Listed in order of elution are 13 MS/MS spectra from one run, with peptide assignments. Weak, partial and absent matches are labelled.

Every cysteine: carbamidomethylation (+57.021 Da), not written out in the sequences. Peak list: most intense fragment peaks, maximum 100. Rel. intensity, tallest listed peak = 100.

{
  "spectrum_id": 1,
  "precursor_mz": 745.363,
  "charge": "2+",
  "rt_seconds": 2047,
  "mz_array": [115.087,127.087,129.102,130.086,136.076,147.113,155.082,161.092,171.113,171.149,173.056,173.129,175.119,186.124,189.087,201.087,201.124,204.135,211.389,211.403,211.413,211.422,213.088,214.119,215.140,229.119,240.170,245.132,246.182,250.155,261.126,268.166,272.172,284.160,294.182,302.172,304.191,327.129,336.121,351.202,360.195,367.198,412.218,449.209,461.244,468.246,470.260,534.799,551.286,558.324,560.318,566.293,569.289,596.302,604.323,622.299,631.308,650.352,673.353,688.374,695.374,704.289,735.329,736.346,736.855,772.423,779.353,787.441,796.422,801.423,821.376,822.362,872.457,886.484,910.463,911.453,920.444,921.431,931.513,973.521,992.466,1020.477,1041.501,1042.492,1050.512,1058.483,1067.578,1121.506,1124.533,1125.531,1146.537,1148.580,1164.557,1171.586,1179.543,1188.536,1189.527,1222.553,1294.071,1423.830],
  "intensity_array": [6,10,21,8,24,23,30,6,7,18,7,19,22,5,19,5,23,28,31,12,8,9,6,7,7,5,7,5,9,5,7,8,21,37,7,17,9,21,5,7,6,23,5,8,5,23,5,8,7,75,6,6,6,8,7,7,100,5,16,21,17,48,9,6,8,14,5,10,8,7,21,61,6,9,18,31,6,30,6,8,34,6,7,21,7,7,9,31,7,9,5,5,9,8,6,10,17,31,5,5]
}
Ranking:
  IDPNN[+0.9840]YVDPSQVK (probable, 90%)
  IDPN[+0.9840]NYVDPSQVK (unlikely, 5%)
Same sequence; the site is what is uncertain.
Matched peaks under the best match:
y1-18	129.102
y1-17	130.086
immonium Y	136.076
y1	147.113
a2	201.124
b2	229.119
y2	246.182
internal DPN	327.129
internal PSQV	412.218
y8^2+	468.246
y5	558.324
y11-18^2+	622.299
y11^2+	631.308
y6	673.353
internal PNN[+0.9840]YVD	704.289
p-17^2+	736.855
y7	772.423
y9	1050.512
y10-18	1146.537
y10	1164.557

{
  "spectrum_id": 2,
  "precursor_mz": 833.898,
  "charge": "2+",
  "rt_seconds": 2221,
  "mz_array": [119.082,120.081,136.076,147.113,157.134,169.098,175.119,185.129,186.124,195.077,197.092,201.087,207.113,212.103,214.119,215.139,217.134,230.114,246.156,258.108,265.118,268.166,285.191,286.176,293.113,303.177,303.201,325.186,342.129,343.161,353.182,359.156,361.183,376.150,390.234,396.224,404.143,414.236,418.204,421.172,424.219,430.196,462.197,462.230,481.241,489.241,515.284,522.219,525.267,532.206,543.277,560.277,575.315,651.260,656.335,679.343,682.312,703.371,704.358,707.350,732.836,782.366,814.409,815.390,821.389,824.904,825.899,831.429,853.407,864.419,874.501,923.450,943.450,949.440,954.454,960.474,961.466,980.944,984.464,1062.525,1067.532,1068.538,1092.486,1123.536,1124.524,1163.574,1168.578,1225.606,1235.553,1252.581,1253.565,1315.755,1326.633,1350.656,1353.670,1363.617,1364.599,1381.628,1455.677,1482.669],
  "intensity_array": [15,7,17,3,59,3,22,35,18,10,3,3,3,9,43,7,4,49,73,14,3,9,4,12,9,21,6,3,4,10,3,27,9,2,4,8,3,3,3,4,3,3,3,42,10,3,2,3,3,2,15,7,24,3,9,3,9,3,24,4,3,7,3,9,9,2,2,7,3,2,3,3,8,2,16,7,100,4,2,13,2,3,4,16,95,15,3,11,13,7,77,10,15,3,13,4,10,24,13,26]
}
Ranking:
  AITQEYEQQ[+0.9840]ITDAR (probable, 95%)
Matched peaks:
immonium Y	136.076
a2	157.134
y1	175.119
b2	185.129
internal TQ-18	212.103
internal IT	215.139
internal TQ	230.114
y2	246.156
internal QE	258.108
internal EY-28	265.118
b3-18	268.166
b3	286.176
internal EY	293.113
internal TQE	359.156
y3	361.183
b4-18	396.224
b4	414.236
internal QEY	421.172
y4	462.230
a5	515.284
internal TQEY	522.219
b5-18	525.267
b5	543.277
y5	575.315
y11-18^2+	682.312
y6	704.358
y12-18^2+	732.836
y7-18	814.409
y7-17	815.390
y8-18	943.450
y8	961.466
b9	1092.486
y9	1124.524
y10-18	1235.553
y10	1253.565
y11-18	1363.617
y11-17	1364.599
y11	1381.628
y12	1482.669

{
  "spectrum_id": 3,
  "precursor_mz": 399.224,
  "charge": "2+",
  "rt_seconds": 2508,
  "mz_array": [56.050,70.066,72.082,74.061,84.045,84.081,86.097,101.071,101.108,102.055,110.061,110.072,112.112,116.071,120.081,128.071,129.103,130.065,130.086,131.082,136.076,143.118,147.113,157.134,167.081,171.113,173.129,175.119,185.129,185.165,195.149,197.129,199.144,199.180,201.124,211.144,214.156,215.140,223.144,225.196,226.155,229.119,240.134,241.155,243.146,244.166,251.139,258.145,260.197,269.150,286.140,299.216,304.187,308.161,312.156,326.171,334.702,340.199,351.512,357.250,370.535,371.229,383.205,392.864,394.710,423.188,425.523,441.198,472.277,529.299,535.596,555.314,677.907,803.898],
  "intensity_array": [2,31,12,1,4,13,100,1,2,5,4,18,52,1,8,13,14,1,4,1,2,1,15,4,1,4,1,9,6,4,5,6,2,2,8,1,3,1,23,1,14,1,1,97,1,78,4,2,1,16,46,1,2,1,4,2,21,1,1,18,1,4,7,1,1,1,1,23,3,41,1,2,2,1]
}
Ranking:
  [+26.0157]-ELGDLPK (likely, 75%)
Matched peaks:
immonium P	70.066
immonium E-18	84.045
immonium K-17	84.081
immonium L/I	86.097
immonium K	101.108
immonium E	102.055
a1	128.071
y1-18	129.103
y1-17	130.086
internal LG-28	143.118
y1	147.113
internal LG	171.113
internal DL-28	201.124
internal LP	211.144
y2-18	226.155
internal DL	229.119
a2	241.155
y2	244.166
b2-18	251.139
b2	269.150
internal LGD	286.140
b3-18	308.161
b3	326.171
y3	357.250
b4-18	423.188
b4	441.198
y4	472.277
y5	529.299

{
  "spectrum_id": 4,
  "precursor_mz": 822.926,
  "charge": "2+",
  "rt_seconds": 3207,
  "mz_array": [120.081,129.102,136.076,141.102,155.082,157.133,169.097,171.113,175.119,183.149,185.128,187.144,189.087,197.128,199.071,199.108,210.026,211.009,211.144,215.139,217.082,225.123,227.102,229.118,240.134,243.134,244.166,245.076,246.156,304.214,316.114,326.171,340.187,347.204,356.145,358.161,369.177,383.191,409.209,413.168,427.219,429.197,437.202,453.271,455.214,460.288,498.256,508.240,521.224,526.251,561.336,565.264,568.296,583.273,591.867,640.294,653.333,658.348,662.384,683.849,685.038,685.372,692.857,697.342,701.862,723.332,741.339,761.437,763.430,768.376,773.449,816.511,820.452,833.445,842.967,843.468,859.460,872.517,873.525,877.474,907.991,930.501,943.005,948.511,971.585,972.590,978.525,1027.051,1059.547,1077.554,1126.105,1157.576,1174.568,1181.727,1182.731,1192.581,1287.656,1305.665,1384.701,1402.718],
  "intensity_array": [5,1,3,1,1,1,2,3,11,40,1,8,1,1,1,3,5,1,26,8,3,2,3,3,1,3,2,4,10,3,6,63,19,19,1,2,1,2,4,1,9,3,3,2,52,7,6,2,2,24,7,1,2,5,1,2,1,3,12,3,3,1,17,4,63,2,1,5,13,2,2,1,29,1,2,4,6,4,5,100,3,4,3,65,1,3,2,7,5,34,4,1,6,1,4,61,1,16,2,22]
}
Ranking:
  T[+27.9949]IPLDEAGGTTTLTAR (possible, 45%)
  [+27.9949]-TIPLDEAGGTTTLTAR (possible, 40%)
Same sequence; the site is what is uncertain.
Matched peaks under the best match:
y1	175.119
internal IP-28	183.149
internal IP	211.144
a2	215.139
internal DE-28	217.082
b2-18	225.123
internal LD	229.118
b2	243.134
internal DE	245.076
y2	246.156
internal DEA	316.114
internal PLD	326.171
b3	340.187
y3	347.204
internal LDE	358.161
internal LDEA	429.197
b4	453.271
internal PLDE	455.214
y4	460.288
internal PLDEA	526.251
y5	561.336
b5	568.296
internal PLDEAG	583.273
y13^2+	653.333
y6	662.384
y14-18^2+	692.857
b6	697.342
y14^2+	701.862
y7	763.430
b7	768.376
y8	820.452
y9-18	859.460
y9	877.474
y10-18	930.501
y10	948.511
y11-18	1059.547
y11	1077.554
y12-18	1174.568
y12	1192.581
y13-18	1287.656
y13	1305.665
y14-18	1384.701
y14	1402.718

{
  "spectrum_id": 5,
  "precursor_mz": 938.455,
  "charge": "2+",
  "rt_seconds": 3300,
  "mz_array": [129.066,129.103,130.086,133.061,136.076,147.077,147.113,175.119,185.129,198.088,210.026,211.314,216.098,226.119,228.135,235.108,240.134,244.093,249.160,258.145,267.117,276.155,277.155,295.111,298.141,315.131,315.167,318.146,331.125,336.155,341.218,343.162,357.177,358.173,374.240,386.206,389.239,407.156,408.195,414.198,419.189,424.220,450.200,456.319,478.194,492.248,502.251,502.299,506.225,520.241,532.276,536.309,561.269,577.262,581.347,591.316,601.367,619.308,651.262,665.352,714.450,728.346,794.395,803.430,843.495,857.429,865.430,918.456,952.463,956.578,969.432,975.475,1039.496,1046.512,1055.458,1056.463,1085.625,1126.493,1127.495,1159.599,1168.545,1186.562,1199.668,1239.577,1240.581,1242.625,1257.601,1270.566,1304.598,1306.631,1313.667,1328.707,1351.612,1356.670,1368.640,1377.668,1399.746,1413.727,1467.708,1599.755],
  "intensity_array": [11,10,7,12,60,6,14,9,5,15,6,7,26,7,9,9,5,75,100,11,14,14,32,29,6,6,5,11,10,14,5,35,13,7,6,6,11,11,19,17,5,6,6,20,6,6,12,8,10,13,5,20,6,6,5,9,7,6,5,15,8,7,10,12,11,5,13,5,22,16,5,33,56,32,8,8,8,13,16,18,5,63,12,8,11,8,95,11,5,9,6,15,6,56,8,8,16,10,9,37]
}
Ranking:
  YIN[+0.9840]QVAFSSAEEFIEK (probable, 90%)
  YINQ[+0.9840]VAFSSAEEFIEK (unlikely, 5%)
Same sequence; the site is what is uncertain.
Matched peaks under the best match:
y1-18	129.103
y1-17	130.086
immonium Y	136.076
y1	147.113
internal N[+0.9840]Q-28	216.098
internal QV	228.135
internal FS	235.108
internal N[+0.9840]Q	244.093
a2	249.160
y2-18	258.145
y2	276.155
b2	277.155
internal N[+0.9840]QV	343.162
internal IN[+0.9840]Q	357.177
y3	389.239
internal N[+0.9840]QVA	414.198
a4	492.248
b4	520.241
y4	536.309
a5	591.316
b5	619.308
y5	665.352
y6	794.395
y7	865.430
y8	952.463
y9	1039.496
y10-18	1168.545
y10	1186.562
y11-17	1240.581
y11	1257.601
y12	1356.670
y13-17	1467.708
y14	1599.755

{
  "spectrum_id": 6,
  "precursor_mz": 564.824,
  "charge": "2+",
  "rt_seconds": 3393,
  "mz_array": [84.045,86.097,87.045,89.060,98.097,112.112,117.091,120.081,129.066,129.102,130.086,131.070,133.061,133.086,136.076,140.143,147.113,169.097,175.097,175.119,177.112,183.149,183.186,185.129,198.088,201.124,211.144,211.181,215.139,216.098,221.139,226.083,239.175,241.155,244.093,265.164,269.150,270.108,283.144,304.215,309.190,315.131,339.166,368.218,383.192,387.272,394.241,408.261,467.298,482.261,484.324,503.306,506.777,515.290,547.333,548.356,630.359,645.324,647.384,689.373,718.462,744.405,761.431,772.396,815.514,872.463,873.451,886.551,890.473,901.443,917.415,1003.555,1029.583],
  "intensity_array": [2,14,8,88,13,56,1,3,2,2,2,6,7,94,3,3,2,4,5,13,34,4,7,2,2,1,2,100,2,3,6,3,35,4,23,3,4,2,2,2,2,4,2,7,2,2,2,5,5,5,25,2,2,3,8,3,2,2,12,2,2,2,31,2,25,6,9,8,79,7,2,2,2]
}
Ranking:
  [+26.0157]-VLENYPLVR (likely, 80%)
Matched peaks:
immonium E-18	84.045
immonium L/I	86.097
a1	98.097
immonium Y	136.076
y1	175.119
internal PL-28	183.149
internal PL	211.144
a2	211.181
internal EN-28	216.098
internal EN-18	226.083
b2	239.175
internal EN	244.093
b3	368.218
y3	387.272
y4-17	467.298
b4	482.261
y4	484.324
y5-17	630.359
b5	645.324
y5	647.384
y6-17	744.405
y6	761.431
y7-18	872.463
y7-17	873.451
y7	890.473
y8	1003.555

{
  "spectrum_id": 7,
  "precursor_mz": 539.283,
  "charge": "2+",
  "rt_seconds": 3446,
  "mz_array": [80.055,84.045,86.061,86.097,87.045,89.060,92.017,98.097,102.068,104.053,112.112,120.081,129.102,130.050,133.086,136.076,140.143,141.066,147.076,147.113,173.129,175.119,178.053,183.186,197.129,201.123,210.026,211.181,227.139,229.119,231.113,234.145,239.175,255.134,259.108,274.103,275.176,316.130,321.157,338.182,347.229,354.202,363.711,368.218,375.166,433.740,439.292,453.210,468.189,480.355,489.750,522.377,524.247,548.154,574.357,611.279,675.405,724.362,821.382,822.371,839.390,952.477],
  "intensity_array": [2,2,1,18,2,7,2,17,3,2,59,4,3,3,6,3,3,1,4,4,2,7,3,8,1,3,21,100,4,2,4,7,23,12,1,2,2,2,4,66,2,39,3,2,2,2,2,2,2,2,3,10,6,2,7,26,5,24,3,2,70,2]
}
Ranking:
  [+26.0157]-VLDLSADYR (probable, 85%)
Matched peaks:
immonium L/I	86.097
a1	98.097
immonium Y	136.076
internal LS-28	173.129
y1	175.119
internal LS	201.123
a2	211.181
internal LD	229.119
b2	239.175
internal SAD	274.103
y2-17	321.157
y2	338.182
b3	354.202
y3	453.210
y4	524.247
y5	611.279
y6	724.362
y7-18	821.382
y7	839.390
y8	952.477

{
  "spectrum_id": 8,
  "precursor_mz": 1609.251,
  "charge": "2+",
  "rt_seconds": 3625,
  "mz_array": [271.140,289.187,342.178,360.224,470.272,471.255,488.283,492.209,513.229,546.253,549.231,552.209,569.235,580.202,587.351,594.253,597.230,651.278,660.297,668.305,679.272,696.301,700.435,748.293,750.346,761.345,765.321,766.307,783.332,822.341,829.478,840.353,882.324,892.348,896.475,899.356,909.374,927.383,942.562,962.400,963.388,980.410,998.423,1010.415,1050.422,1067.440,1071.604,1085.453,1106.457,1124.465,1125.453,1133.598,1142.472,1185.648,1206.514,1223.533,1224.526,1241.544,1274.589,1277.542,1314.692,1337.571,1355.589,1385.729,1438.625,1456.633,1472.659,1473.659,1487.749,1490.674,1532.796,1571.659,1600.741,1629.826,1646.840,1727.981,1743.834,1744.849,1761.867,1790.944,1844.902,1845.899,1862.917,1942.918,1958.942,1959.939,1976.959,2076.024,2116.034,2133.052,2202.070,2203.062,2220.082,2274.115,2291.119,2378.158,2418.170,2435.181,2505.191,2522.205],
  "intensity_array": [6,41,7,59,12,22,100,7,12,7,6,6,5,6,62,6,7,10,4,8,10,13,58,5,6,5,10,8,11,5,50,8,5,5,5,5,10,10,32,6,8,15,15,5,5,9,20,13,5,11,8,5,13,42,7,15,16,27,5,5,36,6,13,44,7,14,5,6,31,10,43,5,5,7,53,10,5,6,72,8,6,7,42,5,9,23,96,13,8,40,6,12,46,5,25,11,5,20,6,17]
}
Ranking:
  VNYN[+0.9840]GFSGSASGVNTN[+0.9840]NFAENELELVQAAAK (likely, 75%)
  VN[+0.9840]YNGFSGSASGVNTN[+0.9840]NFAENELELVQAAAK (unlikely, 15%)
Same sequence; the site is what is uncertain.
Matched peaks under the best match:
internal GVN	271.140
y3	289.187
internal QAAA	342.178
y4	360.224
y5-17	471.255
y5	488.283
b4	492.209
b5	549.231
y6	587.351
a6	668.305
b6-17	679.272
b6	696.301
y7	700.435
b7-18	765.321
b7-17	766.307
b7	783.332
b8-18	822.341
y8	829.478
b8	840.353
b9-18	909.374
b9	927.383
y9	942.562
b10-18	980.410
b10	998.423
b11-18	1067.440
y10	1071.604
b11	1085.453
b12-18	1124.465
b12-17	1125.453
b12	1142.472
y11	1185.648
b13-18	1223.533
b13-17	1224.526
b13	1241.544
y12	1314.692
b14-18	1337.571
b14	1355.589
y13	1385.729
b15-18	1438.625
b15	1456.633
y14	1532.796
b16	1571.659
p-17^2+	1600.741
y15-17	1629.826
y15	1646.840
y16-17	1744.849
y16	1761.867
y17-18	1844.902
y17-17	1845.899
y17	1862.917
y18-18	1958.942
y18-17	1959.939
y18	1976.959
y19	2076.024
y20-17	2116.034
y20	2133.052
y21-18	2202.070
y21-17	2203.062
y21	2220.082
y22	2291.119
y23	2378.158
y24	2435.181
y25-17	2505.191
y25	2522.205

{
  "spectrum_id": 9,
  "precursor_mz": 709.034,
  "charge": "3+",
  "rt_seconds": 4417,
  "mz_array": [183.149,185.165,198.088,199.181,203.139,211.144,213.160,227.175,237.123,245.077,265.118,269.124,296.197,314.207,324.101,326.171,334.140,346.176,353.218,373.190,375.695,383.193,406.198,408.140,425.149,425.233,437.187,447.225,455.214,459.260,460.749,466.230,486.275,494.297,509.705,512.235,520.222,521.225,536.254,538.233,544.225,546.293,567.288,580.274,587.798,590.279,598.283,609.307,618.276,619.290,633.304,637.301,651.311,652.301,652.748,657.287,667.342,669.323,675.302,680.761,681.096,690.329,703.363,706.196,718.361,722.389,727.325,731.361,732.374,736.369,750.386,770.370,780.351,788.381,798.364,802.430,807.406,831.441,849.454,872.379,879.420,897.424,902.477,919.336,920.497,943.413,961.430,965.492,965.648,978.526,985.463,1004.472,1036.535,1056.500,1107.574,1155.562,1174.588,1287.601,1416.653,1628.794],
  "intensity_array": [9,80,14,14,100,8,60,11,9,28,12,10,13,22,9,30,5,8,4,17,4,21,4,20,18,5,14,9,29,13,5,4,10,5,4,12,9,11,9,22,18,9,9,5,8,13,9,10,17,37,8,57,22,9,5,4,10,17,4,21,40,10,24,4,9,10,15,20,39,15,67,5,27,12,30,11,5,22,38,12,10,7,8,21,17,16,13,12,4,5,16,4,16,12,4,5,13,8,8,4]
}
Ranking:
  IVTYCLVAGGTGPLDEYLIA (probable, 90%)
Matched peaks:
a2	185.165
y2	203.139
b2	213.160
b3-18	296.197
b3	314.207
internal PLD	326.171
internal CLV	373.190
internal GPLD	383.193
internal EYL	406.198
internal DEY	408.140
internal TYC	425.149
internal YCL	437.187
internal PLDE	455.214
b4-18	459.260
internal LDEY	521.225
internal YCLV	536.254
internal TYCL	538.233
a5	609.307
internal PLDEY	618.276
b5-18	619.290
b5	637.301
p-17^3+	703.363
a6	722.389
internal PLDEYL	731.361
b6-18	732.374
b6	750.386
b7-18	831.441
b7	849.454
b8-18	902.477
b8	920.497
b12-18	1174.588
b16-18	1628.794

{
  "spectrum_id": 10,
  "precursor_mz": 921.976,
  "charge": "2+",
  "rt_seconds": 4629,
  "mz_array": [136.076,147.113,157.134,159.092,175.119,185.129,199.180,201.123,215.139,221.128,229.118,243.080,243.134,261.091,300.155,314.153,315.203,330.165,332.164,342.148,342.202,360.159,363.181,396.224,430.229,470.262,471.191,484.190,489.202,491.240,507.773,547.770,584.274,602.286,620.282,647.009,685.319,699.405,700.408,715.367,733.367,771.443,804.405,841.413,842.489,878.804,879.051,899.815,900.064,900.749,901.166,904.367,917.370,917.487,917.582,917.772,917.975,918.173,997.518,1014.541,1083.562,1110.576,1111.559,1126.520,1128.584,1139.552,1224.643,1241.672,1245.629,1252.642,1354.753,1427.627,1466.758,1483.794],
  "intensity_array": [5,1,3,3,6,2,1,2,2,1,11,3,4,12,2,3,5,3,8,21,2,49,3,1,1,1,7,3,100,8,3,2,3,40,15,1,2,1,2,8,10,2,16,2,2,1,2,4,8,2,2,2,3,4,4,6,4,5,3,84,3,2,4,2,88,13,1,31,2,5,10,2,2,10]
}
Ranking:
  [+27.9949]-MTVELINPIAIEQGMR (likely, 65%)
  MT[+27.9949]VELINPIAIEQGMR (unlikely, 20%)
Same sequence; the site is what is uncertain.
Matched peaks under the best match:
internal IA-28	157.134
y1	175.119
internal IA	185.129
internal TV	201.123
internal EL-28	215.139
internal VE	229.118
b2-18	243.080
internal EL	243.134
b2	261.091
internal TVE	330.165
a3	332.164
b3-18	342.148
internal VEL	342.202
b3	360.159
y3	363.181
internal NPIA	396.224
internal ELIN	470.262
b4-18	471.191
b4	489.202
y4	491.240
y9^2+	507.773
b5-18	584.274
b5	602.286
y5	620.282
b6	715.367
y6	733.367
y7	804.405
y8	917.487
y9-17	997.518
y9	1014.541
y10-17	1111.559
y10	1128.584
y11-17	1224.643
y11	1241.672
y12	1354.753
y13-17	1466.758
y13	1483.794

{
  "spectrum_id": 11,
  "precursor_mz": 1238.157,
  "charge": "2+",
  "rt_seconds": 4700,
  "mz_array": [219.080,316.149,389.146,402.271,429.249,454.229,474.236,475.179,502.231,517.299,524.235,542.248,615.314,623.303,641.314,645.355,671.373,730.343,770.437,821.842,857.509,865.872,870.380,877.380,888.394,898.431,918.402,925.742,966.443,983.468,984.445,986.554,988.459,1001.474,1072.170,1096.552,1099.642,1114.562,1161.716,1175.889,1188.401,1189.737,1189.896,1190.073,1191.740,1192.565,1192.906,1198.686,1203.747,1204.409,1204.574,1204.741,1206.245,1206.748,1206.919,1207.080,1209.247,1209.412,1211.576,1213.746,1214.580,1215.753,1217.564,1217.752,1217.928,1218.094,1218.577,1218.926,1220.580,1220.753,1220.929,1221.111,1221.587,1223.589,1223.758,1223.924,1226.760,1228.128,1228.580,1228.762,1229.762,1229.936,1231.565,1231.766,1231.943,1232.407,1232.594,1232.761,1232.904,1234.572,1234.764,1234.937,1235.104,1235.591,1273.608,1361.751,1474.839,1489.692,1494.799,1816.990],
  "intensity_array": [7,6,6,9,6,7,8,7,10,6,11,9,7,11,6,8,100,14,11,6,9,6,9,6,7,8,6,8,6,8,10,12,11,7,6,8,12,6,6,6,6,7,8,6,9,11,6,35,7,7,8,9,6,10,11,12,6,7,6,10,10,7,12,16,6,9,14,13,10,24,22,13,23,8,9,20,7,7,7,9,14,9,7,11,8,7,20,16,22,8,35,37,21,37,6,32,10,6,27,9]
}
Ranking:
  EN[+0.9840]TLTVNDLIYPLFAVPGN[+0.9840]AIAK (probable, 85%)
Matched peaks:
y4	402.271
internal PLFA	429.249
internal PGN[+0.9840]AI	454.229
y5	517.299
b5-18	542.248
b6-18	641.314
y7	671.373
y8	770.437
b8-18	870.380
b8	888.394
b9-18	983.468
b9-17	984.445
b9	1001.474
b10-18	1096.552
b10	1114.562
y12	1198.686
y13	1361.751
y14	1474.839
y17	1816.990

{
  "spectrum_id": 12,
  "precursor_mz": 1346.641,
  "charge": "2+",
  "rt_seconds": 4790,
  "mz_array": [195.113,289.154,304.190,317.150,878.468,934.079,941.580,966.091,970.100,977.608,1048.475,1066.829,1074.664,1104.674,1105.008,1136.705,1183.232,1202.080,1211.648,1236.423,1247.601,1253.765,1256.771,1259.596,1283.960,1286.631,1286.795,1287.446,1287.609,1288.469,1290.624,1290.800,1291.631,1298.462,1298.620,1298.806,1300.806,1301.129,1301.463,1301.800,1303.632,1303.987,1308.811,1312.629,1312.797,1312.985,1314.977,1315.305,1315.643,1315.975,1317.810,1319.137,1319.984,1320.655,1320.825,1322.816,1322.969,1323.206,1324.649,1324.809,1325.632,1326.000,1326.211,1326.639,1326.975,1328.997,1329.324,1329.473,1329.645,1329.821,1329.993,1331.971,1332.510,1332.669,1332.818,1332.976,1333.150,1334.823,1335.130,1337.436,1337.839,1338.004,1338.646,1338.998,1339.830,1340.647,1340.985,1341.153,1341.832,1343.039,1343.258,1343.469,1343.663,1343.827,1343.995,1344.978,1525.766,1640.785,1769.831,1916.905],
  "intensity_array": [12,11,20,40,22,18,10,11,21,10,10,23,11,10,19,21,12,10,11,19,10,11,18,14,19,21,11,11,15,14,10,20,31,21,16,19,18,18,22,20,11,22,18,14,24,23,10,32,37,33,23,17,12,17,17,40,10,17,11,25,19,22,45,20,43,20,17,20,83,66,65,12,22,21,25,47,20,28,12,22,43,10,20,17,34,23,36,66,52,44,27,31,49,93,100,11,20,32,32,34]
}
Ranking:
  TLADFDLFEN[+0.9840]NEAFSVSNLLFER (likely, 65%)
Matched peaks:
y7	878.468
y10	1211.648
y22-17^2+	1287.609
y13	1525.766
y14	1640.785
y15	1769.831
y16	1916.905

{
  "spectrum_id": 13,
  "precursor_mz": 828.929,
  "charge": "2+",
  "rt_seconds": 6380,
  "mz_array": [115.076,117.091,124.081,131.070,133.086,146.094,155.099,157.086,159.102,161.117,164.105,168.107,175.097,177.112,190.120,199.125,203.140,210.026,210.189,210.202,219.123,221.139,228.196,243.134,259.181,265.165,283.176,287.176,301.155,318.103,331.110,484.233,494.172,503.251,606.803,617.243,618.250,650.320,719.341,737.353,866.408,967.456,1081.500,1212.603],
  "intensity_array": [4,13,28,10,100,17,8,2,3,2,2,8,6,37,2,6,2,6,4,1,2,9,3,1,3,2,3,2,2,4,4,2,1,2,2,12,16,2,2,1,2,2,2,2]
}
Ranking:
  [+26.0157]-IFTDFSFTNLELLA (possible, 40%)
Matched peaks:
y2	203.140
a2	259.181
b2	287.176
b4	503.251
b5	650.320
b6-18	719.341
b6	737.353
b7-18	866.408
b8-18	967.456
b9-18	1081.500
b10	1212.603

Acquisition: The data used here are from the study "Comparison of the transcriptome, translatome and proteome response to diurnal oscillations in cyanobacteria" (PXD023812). The biological source of the sample is Synechocystis sp. PCC 6803 substr. GT-I. Experimental condition: strain: PCC 6803 substrain GT-I; material: cells; medium: BG-11; setting: turbidostat photobioreactor, artificial day-night light regime, 7% CO2. The protease used was trypsin. Spectra from Q Exactive HF, fragmentation method HCD.